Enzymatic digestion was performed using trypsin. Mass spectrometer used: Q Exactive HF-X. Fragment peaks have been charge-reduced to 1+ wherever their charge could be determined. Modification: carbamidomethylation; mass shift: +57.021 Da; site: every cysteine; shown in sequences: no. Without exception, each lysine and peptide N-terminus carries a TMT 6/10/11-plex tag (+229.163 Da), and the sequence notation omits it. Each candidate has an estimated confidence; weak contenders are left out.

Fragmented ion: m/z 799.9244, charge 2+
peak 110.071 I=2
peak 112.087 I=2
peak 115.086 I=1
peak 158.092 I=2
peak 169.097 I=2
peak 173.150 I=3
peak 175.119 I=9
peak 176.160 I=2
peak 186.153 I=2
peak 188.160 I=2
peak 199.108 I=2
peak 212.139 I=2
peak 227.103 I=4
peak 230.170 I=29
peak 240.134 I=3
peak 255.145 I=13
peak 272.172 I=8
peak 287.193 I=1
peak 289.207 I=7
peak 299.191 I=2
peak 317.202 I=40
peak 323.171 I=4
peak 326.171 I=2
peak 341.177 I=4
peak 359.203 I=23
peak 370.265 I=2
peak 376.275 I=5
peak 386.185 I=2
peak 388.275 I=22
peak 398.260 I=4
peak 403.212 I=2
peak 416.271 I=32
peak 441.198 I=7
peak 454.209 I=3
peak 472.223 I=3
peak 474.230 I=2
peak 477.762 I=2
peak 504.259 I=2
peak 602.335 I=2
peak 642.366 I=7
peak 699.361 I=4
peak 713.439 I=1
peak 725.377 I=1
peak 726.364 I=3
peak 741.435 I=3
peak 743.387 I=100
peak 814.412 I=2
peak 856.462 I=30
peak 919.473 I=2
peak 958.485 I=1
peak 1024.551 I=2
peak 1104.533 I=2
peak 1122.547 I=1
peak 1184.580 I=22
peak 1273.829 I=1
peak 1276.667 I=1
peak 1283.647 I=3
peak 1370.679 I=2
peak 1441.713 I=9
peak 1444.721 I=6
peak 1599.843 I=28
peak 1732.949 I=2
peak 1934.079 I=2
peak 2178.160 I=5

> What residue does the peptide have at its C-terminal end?
R, that is, arginine.

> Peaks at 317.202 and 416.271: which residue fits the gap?
A residue mass of 99.068, that of valine (V), matches the observed gap of 99.069.

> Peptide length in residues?
Residues: 13.

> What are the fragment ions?
- 175.12: y1 +R
- 272.17: y2 +P
- 403.21: y3 +M
- 504.26: y4 +T
- 743.39: y7 +PAA
- 317.20: b1 +S
- 416.27: b2 +V
- 642.37: b4 +PE
- 741.44: b5 +V
- 856.46: b6 +D
- 1024.55: b8 +PA
- 158.09: y1-NH3
- 255.15: y2-NH3
- 386.19: y3-NH3
- 725.38: y7-H2O
- 726.36: y7-NH3
- 398.26: b2-H2O
- 289.21: a1
- 388.28: a2
- 713.44: a5
- 169.10: PA internal
- 199.11: PE-CO internal
- 227.10: PE internal
- 240.13: PAA internal
- 326.17: VPE internal
- 441.20: PEVD internal
- 472.22: PAATM internal
- 112.09: Imm-R-NH3
- 230.17: cleaved tag

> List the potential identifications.
SVPEVDPAATMPR
Assignment confidence: firm
Lower-ranked matches: none close

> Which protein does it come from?
TOM1-like protein 2 (TOM1L2, Q6ZVM7), residues 168 to 180.

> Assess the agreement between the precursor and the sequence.
Calculation gives m/z 799.9241, hence an error of +0.4 ppm.

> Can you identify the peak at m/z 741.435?
The peak at m/z 741.435 belongs to b5, i.e. the first 5 residues (SVPEV), charge 1+.

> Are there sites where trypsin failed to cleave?
No, none.